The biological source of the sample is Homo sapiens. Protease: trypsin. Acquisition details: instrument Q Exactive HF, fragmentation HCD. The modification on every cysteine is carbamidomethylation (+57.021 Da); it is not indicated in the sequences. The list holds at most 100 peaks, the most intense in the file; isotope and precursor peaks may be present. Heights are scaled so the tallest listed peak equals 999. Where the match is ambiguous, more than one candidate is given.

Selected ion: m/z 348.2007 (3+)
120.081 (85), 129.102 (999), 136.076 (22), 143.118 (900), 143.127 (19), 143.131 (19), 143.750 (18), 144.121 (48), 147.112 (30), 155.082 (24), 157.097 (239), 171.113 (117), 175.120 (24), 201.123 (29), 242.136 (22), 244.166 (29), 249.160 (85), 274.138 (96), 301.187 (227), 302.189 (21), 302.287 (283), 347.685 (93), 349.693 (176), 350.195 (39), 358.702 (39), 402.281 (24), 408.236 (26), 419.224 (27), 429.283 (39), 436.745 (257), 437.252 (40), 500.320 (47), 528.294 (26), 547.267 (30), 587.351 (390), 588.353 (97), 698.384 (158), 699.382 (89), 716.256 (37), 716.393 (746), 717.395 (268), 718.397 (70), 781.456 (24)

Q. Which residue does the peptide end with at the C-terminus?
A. That is lysine (K).

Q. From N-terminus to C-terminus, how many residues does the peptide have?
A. 11 residues long.

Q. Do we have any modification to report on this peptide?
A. None.

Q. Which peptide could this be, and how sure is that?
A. GLGVESAKGPK
ID confidence: confident

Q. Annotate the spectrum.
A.
147.112: y1
244.166: y2
301.187: y3
429.283: y4
500.320: y5
587.351: y6
716.393: y7
358.702: y7++
408.236: y8++
436.745: y9++
171.113: b2
129.102: y1-H2O
698.384: y7-H2O
143.118: a2
155.082: int(GP)
157.097: int(GV)
302.189: y3 isotope
588.353: y6 isotope
699.382: y7-H2O isotope
717.395: y7 isotope
718.397: y7 2nd isotope

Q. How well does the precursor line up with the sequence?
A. Since the calculated m/z is 348.2012, the error works out to -1.5 ppm.

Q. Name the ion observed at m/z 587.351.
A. For m/z 587.351, the assignment is y6: the last 6 residues (SAKGPK), charge 1+.

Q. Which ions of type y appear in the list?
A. y1, y2, y3, y4, y5, y6, y7, y8 and y9.

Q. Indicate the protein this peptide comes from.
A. Isoform L-MPZ of Myelin protein P0 (MPZ, P25189-2), residues 258 to 268.